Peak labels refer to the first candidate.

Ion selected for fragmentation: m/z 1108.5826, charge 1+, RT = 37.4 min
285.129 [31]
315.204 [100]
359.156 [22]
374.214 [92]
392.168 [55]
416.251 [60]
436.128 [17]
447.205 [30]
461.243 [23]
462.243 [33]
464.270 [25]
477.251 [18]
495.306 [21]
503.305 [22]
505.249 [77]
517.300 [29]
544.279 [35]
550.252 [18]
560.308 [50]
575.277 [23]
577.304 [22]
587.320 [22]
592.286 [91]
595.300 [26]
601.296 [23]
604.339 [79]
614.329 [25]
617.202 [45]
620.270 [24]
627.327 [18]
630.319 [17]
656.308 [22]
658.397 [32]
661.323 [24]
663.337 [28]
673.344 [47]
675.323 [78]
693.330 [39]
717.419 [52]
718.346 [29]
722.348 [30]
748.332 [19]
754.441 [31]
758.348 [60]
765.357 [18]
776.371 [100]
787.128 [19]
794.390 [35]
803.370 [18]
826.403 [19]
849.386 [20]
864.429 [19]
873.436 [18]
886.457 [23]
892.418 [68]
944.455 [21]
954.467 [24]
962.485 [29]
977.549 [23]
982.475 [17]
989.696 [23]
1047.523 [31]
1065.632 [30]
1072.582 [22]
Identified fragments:
315.204	y3 +PAK
416.251	y4 +T
517.300	y5 +T
604.339	y6 +S
717.419	y7 +I
977.549	y9 +PY
392.168	b3 +MPY
505.249	b4 +I
592.286	b5 +S
693.330	b6 +T
794.390	b7 +T
962.485	b9 +PA
587.320	y6-NH3
675.323	b6-H2O
776.371	b7-H2O
873.436	b8-H2O
944.455	b9-H2O
477.251	a4
374.214	internal-PYI
461.243	internal-PYIS
663.337	internal-PYISTT
Best candidate: MPYISTTPAK, 99%
Modified residues: none
Calculated monoisotopic mass: 1107.5634 Da
Error: +10.7 ppm
Source protein: Integrin beta-1 (ITGB1, P05556)
Organism: Homo sapiens
Measured neutral mass: 1107.575 Da

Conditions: Organism of origin: Homo sapiens. These peptides were analyzed without prior protease digestion. The spectra were recorded on timsTOF SCP.